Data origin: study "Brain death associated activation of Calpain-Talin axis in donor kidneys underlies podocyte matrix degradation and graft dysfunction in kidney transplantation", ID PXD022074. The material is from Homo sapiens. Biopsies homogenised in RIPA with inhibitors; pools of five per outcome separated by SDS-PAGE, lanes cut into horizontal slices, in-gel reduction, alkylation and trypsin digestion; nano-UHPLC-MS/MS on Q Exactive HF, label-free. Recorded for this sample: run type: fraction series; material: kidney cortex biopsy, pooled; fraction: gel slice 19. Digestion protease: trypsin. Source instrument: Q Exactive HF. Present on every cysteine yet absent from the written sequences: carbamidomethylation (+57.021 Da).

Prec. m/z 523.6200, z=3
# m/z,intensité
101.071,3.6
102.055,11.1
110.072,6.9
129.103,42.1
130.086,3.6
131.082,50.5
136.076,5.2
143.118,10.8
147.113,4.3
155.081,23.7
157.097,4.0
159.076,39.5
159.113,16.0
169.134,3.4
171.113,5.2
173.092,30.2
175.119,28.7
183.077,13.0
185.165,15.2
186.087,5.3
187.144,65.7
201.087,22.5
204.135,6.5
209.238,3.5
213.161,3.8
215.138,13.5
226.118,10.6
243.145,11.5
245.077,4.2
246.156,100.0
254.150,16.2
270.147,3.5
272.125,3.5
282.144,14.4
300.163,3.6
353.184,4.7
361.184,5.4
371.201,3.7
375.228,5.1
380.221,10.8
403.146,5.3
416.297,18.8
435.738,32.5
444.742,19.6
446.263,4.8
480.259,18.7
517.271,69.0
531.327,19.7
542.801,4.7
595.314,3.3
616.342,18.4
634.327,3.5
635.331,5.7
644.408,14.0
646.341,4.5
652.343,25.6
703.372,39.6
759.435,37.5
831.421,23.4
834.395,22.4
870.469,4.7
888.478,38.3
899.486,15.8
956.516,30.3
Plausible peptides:
  EAVANKGPVSVGVDAR	99%
PTMs: none
Cleavages seen: 9 of 15
Source protein: Cathepsin S (CTSS, P25774)
Protein positions: 240-255
Organism: Homo sapiens
Measured neutral mass: 1567.838 Da
Order not shown by the fragments: E1-A2, V3-K6, P8-V9, G12-V13
Labelled peaks: 175.119 y1+, 246.156 y2+, 361.184 y3+, 517.271 y5+, 616.342 y6+, 703.372 y7+, 899.486 y9+, 956.516 y10+, 201.087 b2+, 300.163 y6-NH3++, 183.077 b2-H2O+, 282.144 b3-H2O+, 353.184 b4-H2O+, 595.314 b6-H2O+, 652.343 b7-H2O+, 102.055 a1+, 173.092 a2+, 254.150 internal GPV, 272.125 internal GVD, 371.201 internal ANKG
Apparently also in the isolation window: SAEDLDKLR (2+, m/z 523.78): 159.076 b2+, 403.146 b4+, 416.297 y3+, 531.327 y4+, 644.408 y5+, 759.435 y6+, 888.478 y7+